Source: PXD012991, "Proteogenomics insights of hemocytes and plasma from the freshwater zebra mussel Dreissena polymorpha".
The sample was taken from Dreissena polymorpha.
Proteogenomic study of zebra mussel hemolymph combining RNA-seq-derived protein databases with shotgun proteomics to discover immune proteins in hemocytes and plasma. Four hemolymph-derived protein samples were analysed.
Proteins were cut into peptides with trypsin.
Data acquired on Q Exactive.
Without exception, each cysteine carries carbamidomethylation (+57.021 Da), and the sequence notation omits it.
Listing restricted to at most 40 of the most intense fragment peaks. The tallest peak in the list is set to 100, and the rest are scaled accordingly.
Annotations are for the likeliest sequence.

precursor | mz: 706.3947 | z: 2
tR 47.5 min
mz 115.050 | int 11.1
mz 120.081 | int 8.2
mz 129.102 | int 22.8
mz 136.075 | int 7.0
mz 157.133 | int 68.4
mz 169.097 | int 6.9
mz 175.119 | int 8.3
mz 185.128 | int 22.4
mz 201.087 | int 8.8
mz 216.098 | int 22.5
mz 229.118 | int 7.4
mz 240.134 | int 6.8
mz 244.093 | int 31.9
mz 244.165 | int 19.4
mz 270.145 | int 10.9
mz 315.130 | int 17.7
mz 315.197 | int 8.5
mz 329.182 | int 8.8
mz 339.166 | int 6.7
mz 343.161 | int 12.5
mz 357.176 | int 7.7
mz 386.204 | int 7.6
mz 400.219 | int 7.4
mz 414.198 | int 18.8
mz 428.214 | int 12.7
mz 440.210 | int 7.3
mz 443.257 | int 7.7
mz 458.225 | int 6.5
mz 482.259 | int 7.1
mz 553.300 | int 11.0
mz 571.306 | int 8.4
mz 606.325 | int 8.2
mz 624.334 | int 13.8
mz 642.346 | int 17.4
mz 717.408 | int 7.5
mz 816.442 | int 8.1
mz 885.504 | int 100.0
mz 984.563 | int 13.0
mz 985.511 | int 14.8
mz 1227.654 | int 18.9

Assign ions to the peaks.
244.165 y2 +PK; 315.197 y3 +A; 717.408 y7; 885.504 y9 +PA; 443.257 y9++; 984.563 y10 +V; 1227.654 y13 +GGE; 185.128 b2 +AI; 428.214 b5 +GGE; 624.334 b7 +VP; 129.102 y1-H2O; 606.325 b7-H2O; 157.133 a2; 400.219 a5; 115.050 int. GG; 169.097 int. PA; 229.118 int. EV; 244.093 int. GGE; 270.145 int. PAT; 343.161 int. GGEV; 357.176 int. IGGE; 458.225 int. PATST; 571.306 int. PATSTL

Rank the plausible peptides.
AIGGEVPATSTLAPK (0.99)